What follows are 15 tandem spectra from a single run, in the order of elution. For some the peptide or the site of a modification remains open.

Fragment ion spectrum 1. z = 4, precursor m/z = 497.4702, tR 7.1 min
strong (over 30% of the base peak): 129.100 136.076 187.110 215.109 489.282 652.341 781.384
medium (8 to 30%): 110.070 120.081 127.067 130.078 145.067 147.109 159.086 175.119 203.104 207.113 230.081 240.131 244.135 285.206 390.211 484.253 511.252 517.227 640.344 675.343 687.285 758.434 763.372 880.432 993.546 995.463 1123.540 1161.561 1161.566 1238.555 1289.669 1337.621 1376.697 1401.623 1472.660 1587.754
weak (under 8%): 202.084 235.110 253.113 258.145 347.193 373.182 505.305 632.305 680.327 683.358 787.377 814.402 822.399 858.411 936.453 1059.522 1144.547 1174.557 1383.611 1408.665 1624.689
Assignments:
m/z 347.193: y3 +AEK
m/z 484.253: y4 +H
m/z 640.344: y6 +GV
m/z 787.377: y7 +M[Oxidation]
m/z 858.411: y8 +A
m/z 1123.540: y10 +HQ
m/z 1238.555: y11 +D
m/z 1401.623: y12 +Y
m/z 1472.660: y13 +A
m/z 1174.557: y11-CH4SO
m/z 1337.621: y12-CH4SO
m/z 1383.611: y12-H2O
m/z 1408.665: y13-CH4SO
m/z 258.145: a3
m/z 110.070: imm. H
m/z 136.076: imm. Y
Matches:
1. DGLNDAYDHQAM[Oxidation]GVHAEK [0.99]
Another precursor seems to contribute: DVEYVTNR [z=2] - y1 175.119, y3 390.211, y4 489.282, y5 652.341, y6 781.384

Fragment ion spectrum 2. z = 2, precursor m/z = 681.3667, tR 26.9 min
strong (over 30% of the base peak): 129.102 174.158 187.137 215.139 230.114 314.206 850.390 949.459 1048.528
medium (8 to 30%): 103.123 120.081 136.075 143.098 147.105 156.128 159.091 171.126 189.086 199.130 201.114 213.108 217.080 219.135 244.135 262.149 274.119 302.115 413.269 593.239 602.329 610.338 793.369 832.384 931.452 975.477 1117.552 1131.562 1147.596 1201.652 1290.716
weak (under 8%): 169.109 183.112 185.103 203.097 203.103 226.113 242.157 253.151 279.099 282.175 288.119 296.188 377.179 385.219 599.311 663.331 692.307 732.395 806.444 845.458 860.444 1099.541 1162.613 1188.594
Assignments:
m/z 262.149: y2 +SR
m/z 377.179: y3 +D
m/z 793.369: y7
m/z 850.390: y8 +G
m/z 949.459: y9 +V
m/z 1048.528: y10 +V
m/z 1147.596: y11 +V
m/z 215.139: b2 +TI
m/z 314.206: b3 +V
m/z 832.384: y8-H2O
m/z 931.452: y9-H2O
Matches:
1. TIVVVGTVTDDSR [0.99]
Another precursor seems to contribute: TEGVDQLESLDR [z=2] - b3 288.119, y7 860.444, y8 975.477, y10 1131.562

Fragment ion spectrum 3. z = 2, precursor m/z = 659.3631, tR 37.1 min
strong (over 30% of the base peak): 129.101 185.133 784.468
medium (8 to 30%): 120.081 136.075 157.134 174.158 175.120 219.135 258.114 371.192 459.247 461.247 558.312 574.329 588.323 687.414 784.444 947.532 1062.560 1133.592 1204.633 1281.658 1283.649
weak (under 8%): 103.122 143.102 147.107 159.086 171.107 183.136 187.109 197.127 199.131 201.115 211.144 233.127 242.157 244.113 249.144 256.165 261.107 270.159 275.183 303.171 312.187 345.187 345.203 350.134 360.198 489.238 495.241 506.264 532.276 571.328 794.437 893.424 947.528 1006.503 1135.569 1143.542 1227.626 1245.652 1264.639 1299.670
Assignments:
m/z 175.120: y1 +R
m/z 360.198: y3 +GQ
m/z 461.247: y4 +T
m/z 574.329: y5 +L
m/z 687.414: y6 +L
m/z 784.468: y7 +P
m/z 947.532: y8 +Y
m/z 1062.560: y9 +D
m/z 1133.592: y10 +A
m/z 1204.633: y11 +A
m/z 256.165: b3 +LAA
m/z 371.192: b4 +D
m/z 157.134: a2
m/z 211.144: int. PL
m/z 350.134: int. ADY
m/z 489.238: int. DYPL
m/z 136.075: imm. Y
Matches:
1. LAADYPLLTGQR [0.99]

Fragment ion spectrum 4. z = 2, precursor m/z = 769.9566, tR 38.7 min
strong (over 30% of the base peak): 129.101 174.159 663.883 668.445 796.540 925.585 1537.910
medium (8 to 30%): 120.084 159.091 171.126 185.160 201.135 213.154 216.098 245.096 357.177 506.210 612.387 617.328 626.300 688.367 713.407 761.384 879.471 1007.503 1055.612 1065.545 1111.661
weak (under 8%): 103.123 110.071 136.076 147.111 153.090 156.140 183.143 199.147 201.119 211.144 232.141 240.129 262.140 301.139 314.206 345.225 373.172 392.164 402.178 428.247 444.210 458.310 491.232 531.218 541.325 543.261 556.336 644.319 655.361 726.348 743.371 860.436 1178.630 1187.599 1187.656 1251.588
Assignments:
m/z 232.141: y2 +GR
m/z 345.225: y3 +I
m/z 458.310: y4 +I
m/z 668.445: y6 +PI
m/z 796.540: y7 +K
m/z 925.585: y8 +E
m/z 1111.661: y9 +W
m/z 556.336: y9++
m/z 663.883: y11++ +TN
m/z 713.407: y12++ +V
m/z 314.206: b3 +LVT
m/z 428.247: b4 +N
m/z 743.371: b6 +WE
m/z 655.361: y11-NH3++
m/z 726.348: b6-NH3
m/z 402.178: int. TNW
m/z 531.218: int. TNWE
m/z 159.091: imm. W
Matches:
1. LVTNWEKPIIIGR [0.99]

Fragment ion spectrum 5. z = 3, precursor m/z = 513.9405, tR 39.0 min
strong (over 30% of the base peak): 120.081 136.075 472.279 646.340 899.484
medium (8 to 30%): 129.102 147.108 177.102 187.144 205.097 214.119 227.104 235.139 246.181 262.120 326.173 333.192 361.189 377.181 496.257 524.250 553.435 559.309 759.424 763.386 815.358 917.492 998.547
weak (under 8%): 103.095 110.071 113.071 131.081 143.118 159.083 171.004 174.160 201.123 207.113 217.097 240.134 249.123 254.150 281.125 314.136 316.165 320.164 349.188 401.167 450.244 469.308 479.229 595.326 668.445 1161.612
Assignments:
m/z 246.181: y2 +VK
m/z 472.279: y4 +PE
m/z 559.309: y5 +S
m/z 646.340: y6 +S
m/z 759.424: y7 +L
m/z 917.492: y9 +GT
m/z 205.097: b2 +FG
m/z 262.120: b3 +G
m/z 361.189: b4 +V
m/z 524.250: b5 +Y
m/z 129.102: y1-H2O
m/z 899.484: y9-H2O
m/z 450.244: y9-H2O++
m/z 998.547: y10-H2O
m/z 1161.612: y11-H2O
m/z 177.102: a2
m/z 333.192: a4
m/z 496.257: a5
m/z 201.123: int. LS
m/z 214.119: int. GGV
m/z 227.104: int. PE
m/z 314.136: int. SPE
m/z 326.173: int. PEV
m/z 377.181: int. GGVY
m/z 401.167: int. SSPE
m/z 120.081: imm. F
m/z 136.075: imm. Y
Matches:
1. FGGVYVGTLSSPEVK [0.99]

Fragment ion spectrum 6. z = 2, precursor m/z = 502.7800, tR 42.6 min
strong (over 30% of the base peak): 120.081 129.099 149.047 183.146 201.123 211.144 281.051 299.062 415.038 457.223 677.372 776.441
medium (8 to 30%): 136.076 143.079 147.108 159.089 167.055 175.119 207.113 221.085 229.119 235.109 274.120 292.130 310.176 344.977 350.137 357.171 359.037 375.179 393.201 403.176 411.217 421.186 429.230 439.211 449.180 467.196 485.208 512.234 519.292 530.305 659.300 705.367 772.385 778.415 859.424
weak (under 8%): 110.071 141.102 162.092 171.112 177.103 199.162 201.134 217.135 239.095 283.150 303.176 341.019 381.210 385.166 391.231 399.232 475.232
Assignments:
m/z 175.119: y1 +R
m/z 303.176: y2 +Q
m/z 530.305: y4 +NL
m/z 677.372: y5 +F
m/z 776.441: y6 +V
m/z 229.119: b2 +DL
m/z 399.232: y3-NH3
m/z 310.176: b3-H2O
m/z 201.123: a2
m/z 120.081: imm. F
Matches:
1. DLVFNLQR [0.95]

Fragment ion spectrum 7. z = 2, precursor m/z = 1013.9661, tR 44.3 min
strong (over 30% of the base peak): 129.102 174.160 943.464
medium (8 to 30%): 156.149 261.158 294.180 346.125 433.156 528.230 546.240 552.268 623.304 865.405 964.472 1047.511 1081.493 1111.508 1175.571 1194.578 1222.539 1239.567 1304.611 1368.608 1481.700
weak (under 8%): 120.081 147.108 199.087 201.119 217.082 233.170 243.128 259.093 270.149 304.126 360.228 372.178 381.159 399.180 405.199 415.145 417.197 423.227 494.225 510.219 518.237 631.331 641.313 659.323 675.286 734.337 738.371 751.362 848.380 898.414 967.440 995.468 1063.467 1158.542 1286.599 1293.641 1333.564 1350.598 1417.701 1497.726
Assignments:
m/z 294.180: y2 +FK
m/z 423.227: y3 +E
m/z 552.268: y4 +E
m/z 623.304: y5 +A
m/z 751.362: y6 +Q
m/z 865.405: y7 +N
m/z 964.472: y8 +V
m/z 1111.508: y9 +M[Oxidation]
m/z 1239.567: y10 +Q
m/z 1368.608: y11 +E
m/z 1481.700: y12 +I
m/z 417.197: b4
m/z 546.240: b5 +E
m/z 659.323: b6 +I
m/z 1063.467: b9 +EQM[Oxidation]
m/z 129.102: y1-H2O
m/z 734.337: y6-NH3
m/z 848.380: y7-NH3
m/z 1047.511: y9-CH4SO
m/z 1175.571: y10-CH4SO
m/z 1222.539: y10-NH3
m/z 1304.611: y11-CH4SO
m/z 1350.598: y11-H2O
m/z 1417.701: y12-CH4SO
m/z 528.230: b5-H2O
m/z 641.313: b6-H2O
m/z 898.414: b8-H2O
m/z 631.331: a6
m/z 346.125: int. SEE
m/z 372.178: int. EEI
m/z 433.156: int. SSEE
m/z 120.081: imm. F
Matches:
1. LSSEEIEQM[Oxidation]VNQAEEFK [0.99]

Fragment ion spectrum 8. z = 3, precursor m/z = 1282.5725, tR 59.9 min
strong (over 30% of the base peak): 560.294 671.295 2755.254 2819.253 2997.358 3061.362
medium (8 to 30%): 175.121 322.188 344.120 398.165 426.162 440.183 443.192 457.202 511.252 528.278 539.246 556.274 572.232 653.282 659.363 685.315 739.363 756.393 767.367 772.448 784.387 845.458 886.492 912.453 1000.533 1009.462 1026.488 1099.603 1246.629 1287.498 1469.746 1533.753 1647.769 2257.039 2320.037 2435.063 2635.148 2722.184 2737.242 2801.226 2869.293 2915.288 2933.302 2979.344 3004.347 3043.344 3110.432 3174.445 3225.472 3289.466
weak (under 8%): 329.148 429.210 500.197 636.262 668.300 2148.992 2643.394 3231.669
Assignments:
m/z 175.121: y1 +R
m/z 322.188: y2 +F
m/z 560.294: y4 +HT
m/z 659.363: y5 +V
m/z 772.448: y6 +I
m/z 886.492: y7 +N
m/z 1000.533: y8 +N
m/z 1099.603: y9 +V
m/z 1246.629: y10 +M[Oxidation]
m/z 1533.753: y13 +GTE
m/z 2148.992: y18
m/z 329.148: b4
m/z 443.192: b5 +N
m/z 556.274: b6 +I
m/z 671.295: b7 +D
m/z 784.387: b8 +I
m/z 912.453: b10 +GA
m/z 1026.488: b11 +N
m/z 1469.746: y13-CH4SO
m/z 2257.039: y20-CH4SO
m/z 426.162: b5-NH3
m/z 539.246: b6-NH3
m/z 1009.462: b11-NH3
m/z 528.278: a6
m/z 756.393: a8
m/z 344.120: int. GGDN
m/z 500.197: int. PSAED
Matches:
1. VGGDNIDIGANPSAEDGDEELEDGTEM[Oxidation]VNNIVHTFR [0.99]

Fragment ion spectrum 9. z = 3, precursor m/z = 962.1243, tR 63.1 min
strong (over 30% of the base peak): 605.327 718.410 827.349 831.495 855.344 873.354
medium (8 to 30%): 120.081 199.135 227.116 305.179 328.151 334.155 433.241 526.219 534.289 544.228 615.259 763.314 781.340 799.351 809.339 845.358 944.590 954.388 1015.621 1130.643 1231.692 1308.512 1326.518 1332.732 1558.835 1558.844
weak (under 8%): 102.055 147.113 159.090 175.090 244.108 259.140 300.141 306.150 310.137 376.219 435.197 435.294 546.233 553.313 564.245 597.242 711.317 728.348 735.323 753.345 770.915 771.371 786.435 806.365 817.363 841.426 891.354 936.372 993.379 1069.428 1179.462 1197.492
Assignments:
m/z 147.113: y1 +K
m/z 305.179: y3 +SA
m/z 376.219: y4 +A
m/z 433.241: y5 +G
m/z 534.289: y6 +T
m/z 605.327: y7 +A
m/z 718.410: y8 +L
m/z 831.495: y9 +I
m/z 944.590: y10 +I
m/z 1015.621: y11 +A
m/z 1130.643: y12 +D
m/z 1231.692: y13 +T
m/z 1332.732: y14 +T
m/z 1558.835: y16 +PE
m/z 334.155: b2 +FW
m/z 435.197: b3 +T
m/z 564.245: b4 +E
m/z 711.317: b5 +F
m/z 954.388: b7 +NE
m/z 1069.428: b8 +D
m/z 1197.492: b9 +Q
m/z 1326.518: b10 +E
m/z 770.915: y16-H2O++
m/z 546.233: b4-H2O
m/z 1179.462: b9-H2O
m/z 1308.512: b10-H2O
m/z 328.151: int. PET
m/z 544.228: int. PETTD
m/z 615.259: int. PETTDA
m/z 102.055: imm. E
m/z 120.081: imm. F
m/z 159.090: imm. W
Matches:
1. FWTEFNEDQEPETTDAIILATGASAK [0.99]

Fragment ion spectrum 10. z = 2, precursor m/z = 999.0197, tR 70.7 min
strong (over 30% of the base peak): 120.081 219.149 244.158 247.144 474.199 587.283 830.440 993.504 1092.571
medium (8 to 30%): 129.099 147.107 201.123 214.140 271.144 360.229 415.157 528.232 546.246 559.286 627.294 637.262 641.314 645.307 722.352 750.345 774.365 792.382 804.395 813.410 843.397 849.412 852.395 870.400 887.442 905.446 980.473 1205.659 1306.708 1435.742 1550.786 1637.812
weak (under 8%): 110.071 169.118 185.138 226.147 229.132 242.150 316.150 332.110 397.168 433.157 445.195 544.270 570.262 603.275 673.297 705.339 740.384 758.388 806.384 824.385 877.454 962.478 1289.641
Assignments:
m/z 830.440: y7
m/z 993.504: y8 +Y
m/z 1092.571: y9 +V
m/z 1205.659: y10 +L
m/z 1306.708: y11 +T
m/z 1435.742: y12 +E
m/z 1550.786: y13 +D
m/z 1637.812: y14 +S
m/z 247.144: b2 +FV
m/z 360.229: b3 +L
m/z 792.382: b7
m/z 813.410: y7-NH3
m/z 229.132: b2-H2O
m/z 544.270: b5-H2O
m/z 774.365: b7-H2O
m/z 887.442: b8-H2O
m/z 219.149: a2
m/z 201.123: int. LS
m/z 316.150: int. LSD
m/z 332.110: int. SDE
m/z 433.157: int. SDET
m/z 445.195: int. LSDE
m/z 474.199: int. PFND
m/z 587.283: int. PFNDI
m/z 120.081: imm. F
Matches:
1. FVLSDETLVYPFNDIPK [0.99]

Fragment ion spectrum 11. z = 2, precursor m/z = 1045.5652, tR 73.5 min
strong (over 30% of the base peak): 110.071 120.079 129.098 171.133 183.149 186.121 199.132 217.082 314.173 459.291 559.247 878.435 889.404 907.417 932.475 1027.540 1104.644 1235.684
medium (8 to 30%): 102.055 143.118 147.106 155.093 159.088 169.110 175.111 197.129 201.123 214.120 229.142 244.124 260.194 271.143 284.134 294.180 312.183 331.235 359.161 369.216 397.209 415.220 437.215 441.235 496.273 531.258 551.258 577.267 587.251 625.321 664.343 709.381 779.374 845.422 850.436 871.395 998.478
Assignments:
m/z 260.194: y2 +LK
m/z 331.235: y3 +A
m/z 459.291: y5 +GA
m/z 1104.644: y12
m/z 1235.684: y13 +M
m/z 314.173: b3 +VVD
m/z 415.220: b4 +T
m/z 397.209: b4-H2O
m/z 441.235: int. PITE
m/z 102.055: imm. E
m/z 120.079: imm. F
Matches:
1. VVDTPITEMGFTGLAVGAALK [0.90]

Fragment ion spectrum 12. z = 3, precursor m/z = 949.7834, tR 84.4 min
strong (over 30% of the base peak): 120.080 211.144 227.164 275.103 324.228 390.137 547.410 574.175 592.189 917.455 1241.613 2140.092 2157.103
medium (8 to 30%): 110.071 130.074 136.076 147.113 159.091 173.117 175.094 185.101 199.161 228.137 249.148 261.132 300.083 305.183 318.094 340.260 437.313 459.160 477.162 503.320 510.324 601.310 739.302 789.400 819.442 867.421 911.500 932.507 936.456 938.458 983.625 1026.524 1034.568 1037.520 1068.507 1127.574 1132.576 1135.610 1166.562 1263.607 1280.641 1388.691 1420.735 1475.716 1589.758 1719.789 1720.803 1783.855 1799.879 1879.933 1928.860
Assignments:
m/z 147.113: y1 +K
m/z 911.500: y8
m/z 1026.524: y9 +D
m/z 1241.613: y11 +NT
m/z 1388.691: y12 +F
m/z 1475.716: y13 +S
m/z 1589.758: y14 +N
m/z 917.455: y16++ +LM
m/z 2157.103: y19 +PLL
m/z 275.103: b2 +[Gln->pyro-Glu]-QY
m/z 477.162: b4 +DS
m/z 592.189: b5 +D
m/z 1127.574: b10
m/z 1720.803: b15
m/z 2140.092: y19-NH3
m/z 574.175: b5-H2O
m/z 211.144: int. PL
m/z 300.083: int. DSD-H2O
m/z 318.094: int. DSD
m/z 324.228: int. PLL
m/z 340.260: int. LLL
m/z 437.313: int. PLLL
m/z 110.071: imm. H
m/z 120.080: imm. F
m/z 136.076: imm. Y
Matches:
1. [Gln->pyro-Glu]-QYDSDVPLLLMNSFNTDNDTAHLIK [0.90]

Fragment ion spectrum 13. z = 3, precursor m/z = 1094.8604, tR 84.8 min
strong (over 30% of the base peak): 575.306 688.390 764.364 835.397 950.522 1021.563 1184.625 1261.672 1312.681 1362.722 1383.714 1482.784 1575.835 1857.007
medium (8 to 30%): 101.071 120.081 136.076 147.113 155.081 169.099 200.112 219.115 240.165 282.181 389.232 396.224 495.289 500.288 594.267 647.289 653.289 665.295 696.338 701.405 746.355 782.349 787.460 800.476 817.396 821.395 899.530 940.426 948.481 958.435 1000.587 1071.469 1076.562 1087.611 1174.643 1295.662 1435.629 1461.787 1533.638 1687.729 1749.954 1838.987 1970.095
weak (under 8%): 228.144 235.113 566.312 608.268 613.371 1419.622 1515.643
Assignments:
m/z 147.113: y1 +K
m/z 575.306: y5
m/z 688.390: y6 +I
m/z 787.460: y7 +V
m/z 950.522: y8 +Y
m/z 1021.563: y9 +A
m/z 1184.625: y10 +Y
m/z 1312.681: y11 +Q
m/z 1383.714: y12 +A
m/z 1482.784: y13 +V
m/z 1749.954: y16 +PGI
m/z 653.289: b6
m/z 958.435: b9 +FGT
m/z 1533.638: b15
m/z 1687.729: b17 +PG
m/z 1295.662: y11-NH3
m/z 782.349: b7-H2O
m/z 940.426: b9-H2O
m/z 1071.469: b10-H2O
m/z 1515.643: b15-H2O
m/z 101.071: imm. Q
m/z 120.081: imm. F
m/z 136.076: imm. Y
Matches:
1. FSPYGTFGTMSGGENPGIVAQYAYVIGELEK [0.99]

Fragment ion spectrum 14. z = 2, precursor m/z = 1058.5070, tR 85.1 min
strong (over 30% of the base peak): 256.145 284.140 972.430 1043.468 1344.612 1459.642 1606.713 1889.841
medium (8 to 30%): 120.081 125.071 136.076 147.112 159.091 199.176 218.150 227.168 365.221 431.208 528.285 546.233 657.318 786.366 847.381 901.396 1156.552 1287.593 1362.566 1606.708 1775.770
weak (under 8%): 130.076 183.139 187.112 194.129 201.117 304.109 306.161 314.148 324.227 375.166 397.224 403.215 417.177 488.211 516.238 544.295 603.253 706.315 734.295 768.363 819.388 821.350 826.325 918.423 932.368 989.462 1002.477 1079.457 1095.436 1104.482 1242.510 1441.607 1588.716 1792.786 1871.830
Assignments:
m/z 147.112: y1 +K
m/z 218.150: y2 +A
m/z 365.221: y3 +F
m/z 528.285: y4 +Y
m/z 657.318: y5 +E
m/z 786.366: y6 +E
m/z 901.396: y7 +D
m/z 972.430: y8 +A
m/z 1043.468: y9 +A
m/z 1156.552: y10 +L
m/z 1287.593: y11 +M
m/z 1344.612: y12 +G
m/z 1459.642: y13 +D
m/z 1606.708: y14 +F
m/z 1792.786: y15 +W
m/z 1889.841: y16 +P
m/z 324.227: b3 +LLP
m/z 768.363: y6-H2O
m/z 1775.770: y15-NH3
m/z 1871.830: y16-H2O
m/z 256.145: int. PW-CO
m/z 284.140: int. PW
m/z 397.224: int. LPW
m/z 417.177: int. DGML
m/z 431.208: int. PWF
m/z 544.295: int. LPWF
m/z 546.233: int. PWFD
m/z 603.253: int. PWFDG
m/z 734.295: int. PWFDGM
m/z 120.081: imm. F
m/z 136.076: imm. Y
m/z 159.091: imm. W
Matches:
1. LLPWFDGMLAADEEYFAK [0.99]

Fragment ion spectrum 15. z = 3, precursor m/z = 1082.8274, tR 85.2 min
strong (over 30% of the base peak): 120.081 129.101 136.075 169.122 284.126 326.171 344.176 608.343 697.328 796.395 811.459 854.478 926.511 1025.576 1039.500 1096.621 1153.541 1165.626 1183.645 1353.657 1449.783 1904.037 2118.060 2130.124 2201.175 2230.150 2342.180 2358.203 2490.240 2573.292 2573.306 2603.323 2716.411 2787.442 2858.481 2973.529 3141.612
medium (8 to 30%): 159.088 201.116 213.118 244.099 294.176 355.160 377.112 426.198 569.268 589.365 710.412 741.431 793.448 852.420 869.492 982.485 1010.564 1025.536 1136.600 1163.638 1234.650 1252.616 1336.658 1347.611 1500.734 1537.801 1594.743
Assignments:
m/z 569.268: y5
m/z 697.328: y6 +Q
m/z 796.395: y7 +V
m/z 982.485: y8 +W
m/z 1039.500: y9 +G
m/z 1153.541: y10 +N
m/z 1252.616: y11 +V
m/z 1353.657: y12 +T
m/z 1500.734: y13 +F
m/z 377.112: b3 +NDM[Oxidation]
m/z 120.081: imm. F
m/z 136.075: imm. Y
Matches:
1. NDM[Oxidation]VQFFGEQLEGYAFTVNGWVQSYGSR as its M+1 isotope [0.55]
2. NDM[Oxidation]VQYFGEQINGYAFTVNGWVQSYGSR [0.30]
Another sequence also explains some of the peaks.

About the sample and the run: The proteins had been digested by trypsin.